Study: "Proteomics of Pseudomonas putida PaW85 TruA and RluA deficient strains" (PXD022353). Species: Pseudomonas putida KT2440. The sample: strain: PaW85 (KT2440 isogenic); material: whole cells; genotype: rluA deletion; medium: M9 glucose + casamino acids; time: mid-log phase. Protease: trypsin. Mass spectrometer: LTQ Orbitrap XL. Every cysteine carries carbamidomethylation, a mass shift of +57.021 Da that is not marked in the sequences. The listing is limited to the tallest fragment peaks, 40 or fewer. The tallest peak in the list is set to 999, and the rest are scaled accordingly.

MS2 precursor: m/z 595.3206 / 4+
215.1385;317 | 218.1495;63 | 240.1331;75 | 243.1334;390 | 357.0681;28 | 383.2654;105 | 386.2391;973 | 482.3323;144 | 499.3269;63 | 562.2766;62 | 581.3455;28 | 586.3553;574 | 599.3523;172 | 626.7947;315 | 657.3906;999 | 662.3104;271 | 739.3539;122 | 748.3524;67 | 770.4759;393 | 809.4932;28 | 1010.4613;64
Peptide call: IEAGKAYNFEEAATLLASLPAAK - very high, 99%
Chemical formula: C108H172N26O34
Matched intensity: 89%
Protein's organism: Pseudomonas putida
Observed mass: 2377.253 Da
Order not fixed by the main ion series: I1-E2, A3-E10, A13-T14, P20-A21, A22-K23
Marked peaks:
y7: 657.3906
y4: 386.2391
y6: 586.3553
y8: 770.4759
b2: 243.1334
a2: 215.1385
b11^2+: 626.7947
b12^2+: 662.3104
b14-H2O^2+: 739.3539
internal PAA: 240.1331
b14^2+: 748.3524
y5: 499.3269
y2: 218.1495
b10^2+: 562.2766